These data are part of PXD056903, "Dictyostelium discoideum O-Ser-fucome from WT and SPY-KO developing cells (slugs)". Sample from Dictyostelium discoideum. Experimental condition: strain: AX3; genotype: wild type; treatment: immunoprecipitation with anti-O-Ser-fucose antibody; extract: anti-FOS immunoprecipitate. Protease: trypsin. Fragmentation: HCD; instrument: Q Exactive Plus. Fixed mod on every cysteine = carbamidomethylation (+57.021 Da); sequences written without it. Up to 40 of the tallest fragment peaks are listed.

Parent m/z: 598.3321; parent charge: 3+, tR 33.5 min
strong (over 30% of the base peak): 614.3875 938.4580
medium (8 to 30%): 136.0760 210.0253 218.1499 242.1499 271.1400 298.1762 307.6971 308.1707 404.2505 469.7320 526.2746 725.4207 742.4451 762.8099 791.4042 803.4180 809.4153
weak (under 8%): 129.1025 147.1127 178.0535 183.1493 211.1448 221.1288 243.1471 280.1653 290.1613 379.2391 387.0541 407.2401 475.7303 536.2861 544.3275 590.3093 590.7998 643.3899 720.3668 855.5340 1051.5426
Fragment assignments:
* 614.3875 = y6
* 938.4580 = b9
* 308.1707 = b3
* 526.2746 = b10 2+
* 742.4451 = y7
* 469.7320 = b9 2+
* 725.4207 = y7-NH3
* 242.1499 = internal LQ
* 307.6971 = y6 2+
* 404.2505 = y4
* 809.4153 = b8
* 218.1499 = y2
* 298.1762 = internal PLS
* 791.4042 = b8-H2O
* 129.1025 = y1-H2O
* 280.1653 = internal PLS-H2O
* 407.2401 = b4
* 720.3668 = b7-H2O
* 211.1448 = internal PL
* 536.2861 = b5
* 147.1127 = y1
* 855.5340 = y8
* 183.1493 = internal PL-CO
* 1051.5426 = b10
* 290.1613 = b3-H2O
* 590.3093 = b11 2+
Best candidate: GIHVETTAELQPLSVAK
ID confidence: 0.99
Modified residues: none | Explained intensity: 77% | Bond coverage: 10 of 16 | Organism: Dictyostelium discoideum | Precursor neutral mass: 1791.974 Da